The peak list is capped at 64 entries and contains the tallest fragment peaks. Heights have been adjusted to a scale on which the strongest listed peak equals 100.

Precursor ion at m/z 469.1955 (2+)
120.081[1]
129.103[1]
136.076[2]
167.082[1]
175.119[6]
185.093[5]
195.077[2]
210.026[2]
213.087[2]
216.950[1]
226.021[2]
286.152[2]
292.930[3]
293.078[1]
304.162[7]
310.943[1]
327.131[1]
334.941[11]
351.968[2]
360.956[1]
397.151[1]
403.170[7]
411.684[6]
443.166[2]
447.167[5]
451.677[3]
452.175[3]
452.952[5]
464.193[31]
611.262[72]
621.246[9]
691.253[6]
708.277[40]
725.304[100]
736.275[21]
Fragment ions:
  175.119 y1+
  304.162 y2+
  464.193 y3+
  611.262 y4+
  725.304 y5+
  411.684 y6++
  213.087 b2+
  327.131 b3+
  286.152 y2-H2O+
  447.167 y3-NH3+
  708.277 y5-NH3+
  403.170 y6-NH3++
  195.077 b2-H2O+
  185.093 a2+
  120.081 immonium F
Top candidate: DPNFC(cam)ER (firm, 99%)
Elemental formula: C38H56N12O14S
Share of listed intensity explained: 79%
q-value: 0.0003
Protein: Laminin subunit beta-1 (LAMB1, P07942)
Residues: 391-397
Protein's organism: Homo sapiens
Measured neutral mass: 936.376 Da
Order not shown by the fragments: none

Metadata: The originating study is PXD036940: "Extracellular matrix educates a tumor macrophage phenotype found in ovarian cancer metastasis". In terms of species, the sample is from Homo sapiens. Sample conditions: clinical group: ovarian cancer metastasis; extract: ECM enrichment, urea solubilization, trypsin digest. The enzyme used for digestion was trypsin. Measured on Q Exactive.